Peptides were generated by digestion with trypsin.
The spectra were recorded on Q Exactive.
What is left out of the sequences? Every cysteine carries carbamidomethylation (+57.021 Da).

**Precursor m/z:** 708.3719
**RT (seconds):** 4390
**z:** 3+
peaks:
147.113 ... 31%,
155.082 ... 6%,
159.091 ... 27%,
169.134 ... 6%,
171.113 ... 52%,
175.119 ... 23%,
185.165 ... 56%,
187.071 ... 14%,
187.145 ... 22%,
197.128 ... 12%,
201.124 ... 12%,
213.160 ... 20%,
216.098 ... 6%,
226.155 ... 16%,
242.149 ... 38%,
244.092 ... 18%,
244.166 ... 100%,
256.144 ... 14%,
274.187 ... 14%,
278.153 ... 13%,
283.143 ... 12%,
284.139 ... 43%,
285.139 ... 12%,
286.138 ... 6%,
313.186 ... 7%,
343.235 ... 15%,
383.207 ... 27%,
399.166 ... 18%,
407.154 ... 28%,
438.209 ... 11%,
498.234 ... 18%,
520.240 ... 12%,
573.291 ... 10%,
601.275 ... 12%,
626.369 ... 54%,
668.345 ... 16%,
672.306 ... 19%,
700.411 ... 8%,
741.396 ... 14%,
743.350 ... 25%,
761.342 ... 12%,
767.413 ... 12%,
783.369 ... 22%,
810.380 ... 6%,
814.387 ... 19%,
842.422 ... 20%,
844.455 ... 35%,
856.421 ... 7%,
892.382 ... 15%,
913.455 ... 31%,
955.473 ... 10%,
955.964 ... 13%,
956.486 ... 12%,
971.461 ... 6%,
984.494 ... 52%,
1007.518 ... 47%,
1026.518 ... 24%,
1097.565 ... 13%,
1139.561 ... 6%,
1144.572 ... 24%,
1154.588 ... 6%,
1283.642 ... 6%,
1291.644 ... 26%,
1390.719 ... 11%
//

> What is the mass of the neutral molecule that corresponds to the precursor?
2122.094 Da, where the mass equals 3 times (m/z − 1.00728).

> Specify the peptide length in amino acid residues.
Its length is 21 residues.

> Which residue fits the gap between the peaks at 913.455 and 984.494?
The gap is 71.039, which matches alanine (A), residue mass 71.037.

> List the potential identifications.
GLAAYASHAAALGEVDPWVPK
Assignment confidence: 99%
Competing matches: none

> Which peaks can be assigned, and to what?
{"147.113": "y1", "159.091": "immonium W", "171.113": "b2", "226.155": "y2-H2O", "242.149": "b3", "244.166": "y2", "286.138": "GEV internal", "313.186": "b4", "343.235": "y3", "383.207": "PWV internal", "399.166": "DPW internal", "498.234": "VDPW internal", "626.369": "y5", "668.345": "y13-NH3^2+", "741.396": "y6", "842.422": "b9", "913.455": "b10", "984.494": "b11", "1026.518": "y9", "1097.565": "b12", "1154.588": "b13", "1283.642": "b14"}